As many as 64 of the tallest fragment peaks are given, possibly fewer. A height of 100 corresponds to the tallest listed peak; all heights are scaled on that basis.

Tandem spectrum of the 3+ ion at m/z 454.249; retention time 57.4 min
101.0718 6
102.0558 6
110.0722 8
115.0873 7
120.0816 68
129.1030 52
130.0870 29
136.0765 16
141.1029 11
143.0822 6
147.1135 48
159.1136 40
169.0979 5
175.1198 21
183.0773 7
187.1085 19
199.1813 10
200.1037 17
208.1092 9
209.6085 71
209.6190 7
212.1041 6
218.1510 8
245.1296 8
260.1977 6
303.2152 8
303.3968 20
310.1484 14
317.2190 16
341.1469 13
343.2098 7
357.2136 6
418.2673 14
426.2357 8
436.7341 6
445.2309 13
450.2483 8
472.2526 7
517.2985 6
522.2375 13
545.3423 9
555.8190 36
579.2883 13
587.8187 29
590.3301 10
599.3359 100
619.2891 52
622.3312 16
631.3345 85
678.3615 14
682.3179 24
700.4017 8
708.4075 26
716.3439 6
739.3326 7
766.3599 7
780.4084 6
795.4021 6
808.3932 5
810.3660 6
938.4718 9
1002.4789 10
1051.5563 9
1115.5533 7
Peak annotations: y1+ at 147.1135, y2+ at 260.1977, y3+ at 317.2190, y3++ at 159.1136, y4+ at 418.2673, y10++ at 587.8187, y11++ at 631.3345, b2+ at 187.1085, y1-H2O+ at 129.1030, y1-NH3+ at 130.0870, y10-CH4SO++ at 555.8190, y11-CH4SO++ at 599.3359, y11-H2O++ at 622.3312, b2-H2O+ at 169.0979, int. SVR at 343.2098, int. SVRE at 472.2526, imm(Q) at 101.0718, imm(E) at 102.0558
Possible identities:
1. VSVREPM[Oxidation]QTGIK (very strong)
PTMs: oxidation on M7
Elemental formula: C57H101N17O19S
Matched intensity: 45%
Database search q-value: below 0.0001
Source protein: ATP synthase subunit alpha, mitochondrial (blw, P35381)
Position in protein: 182-193
Protein's organism: Drosophila melanogaster
Measured neutral mass: 1359.725 Da
Residues whose order the peaks leave open: V3-Q8

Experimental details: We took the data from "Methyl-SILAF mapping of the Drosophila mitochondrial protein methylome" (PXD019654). Organism: Drosophila melanogaster. Peptides were generated by digestion with trypsin. Fragmentation used: HCD.